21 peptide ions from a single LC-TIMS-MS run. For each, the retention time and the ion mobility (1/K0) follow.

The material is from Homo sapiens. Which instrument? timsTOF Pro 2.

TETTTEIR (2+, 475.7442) RT 8.1 min; 1/K0 = 0.788
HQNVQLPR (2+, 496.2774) RT 10.8 min; 1/K0 = 0.833
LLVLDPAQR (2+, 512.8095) RT 43.8 min; 1/K0 = 0.816
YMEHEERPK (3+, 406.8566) RT 4.0 min; 1/K0 = 0.707
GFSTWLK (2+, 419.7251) RT 43.7 min; 1/K0 = 0.722
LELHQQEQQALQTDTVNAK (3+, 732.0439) RT 33.7 min; 1/K0 = 0.872
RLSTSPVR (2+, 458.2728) RT 6.4 min; 1/K0 = 0.772
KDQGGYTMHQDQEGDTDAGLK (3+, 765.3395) RT 18.2 min; 1/K0 = 0.883
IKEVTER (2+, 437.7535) RT 3.8 min; 1/K0 = 0.773
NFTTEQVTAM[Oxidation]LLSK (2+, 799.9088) RT 57.3 min; 1/K0 = 1.008
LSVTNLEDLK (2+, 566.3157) RT 49.9 min; 1/K0 = 0.865
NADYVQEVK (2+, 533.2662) RT 17.9 min; 1/K0 = 0.833
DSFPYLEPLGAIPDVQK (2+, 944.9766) RT 80.3 min; 1/K0 = 1.089
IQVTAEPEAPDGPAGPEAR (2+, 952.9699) RT 38.1 min; 1/K0 = 1.078
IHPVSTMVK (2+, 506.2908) RT 16.2 min; 1/K0 = 0.862
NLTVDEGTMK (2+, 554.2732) RT 23.6 min; 1/K0 = 0.849
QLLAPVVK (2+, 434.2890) RT 35.1 min; 1/K0 = 0.850
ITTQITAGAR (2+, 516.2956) RT 18.5 min; 1/K0 = 0.804
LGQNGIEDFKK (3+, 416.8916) RT 21.0 min; 1/K0 = 0.719
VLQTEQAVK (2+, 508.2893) RT 12.1 min; 1/K0 = 0.808
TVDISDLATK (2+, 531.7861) RT 38.5 min; 1/K0 = 0.842